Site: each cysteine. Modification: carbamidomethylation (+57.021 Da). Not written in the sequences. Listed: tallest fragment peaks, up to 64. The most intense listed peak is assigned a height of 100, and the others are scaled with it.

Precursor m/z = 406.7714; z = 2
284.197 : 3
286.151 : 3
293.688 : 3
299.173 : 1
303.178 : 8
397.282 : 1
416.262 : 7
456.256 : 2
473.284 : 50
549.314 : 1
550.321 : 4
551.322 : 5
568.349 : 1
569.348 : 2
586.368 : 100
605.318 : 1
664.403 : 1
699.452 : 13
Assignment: LLLGLGAR (99%)
Modified residues: none | Molecular formula: C37H69N11O9 | Error: +0.3 ppm | Explained intensity: 93% | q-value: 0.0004 | Protein match: LexA repressor (lexA, Q1D406) | Position in protein: 74-81 | Organism: Myxococcus xanthus | Measured neutral mass: 811.528 Da | Order not shown by the fragments: G6-R8
Peak labels:
284.197 : 3 <LLG internal>
286.151 : 3 <y3-NH3+>
293.688 : 3 <y6++>
299.173 : 1 <GLGA internal>
303.178 : 8 <y3+>
397.282 : 1 <b4+>
416.262 : 7 <y4+>
456.256 : 2 <y5-NH3+>
473.284 : 50 <y5+>
549.314 : 1 <n/a>
550.321 : 4 <n/a>
551.322 : 5 <n/a>
568.349 : 1 <n/a>
569.348 : 2 <n/a>
586.368 : 100 <y6+>
605.318 : 1 <n/a>
664.403 : 1 <n/a>
699.452 : 13 <y7+>

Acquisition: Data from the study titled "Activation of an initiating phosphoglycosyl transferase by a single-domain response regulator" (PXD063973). Taxonomy: Myxococcus xanthus DK 1622. Cells grown exponentially in 1% CTT broth; whole-cell SLS lysis, trypsin digest and DIA, or biotin labelling, streptavidin pull-down and on-bead digest with DDA; nanoLC C18, Orbitrap Exploris 480, HCD. Experimental condition: strain: DK1622 background; material: cells. enzyme=trypsin. Precursors were fragmented using HCD; instrument: Orbitrap Exploris 480.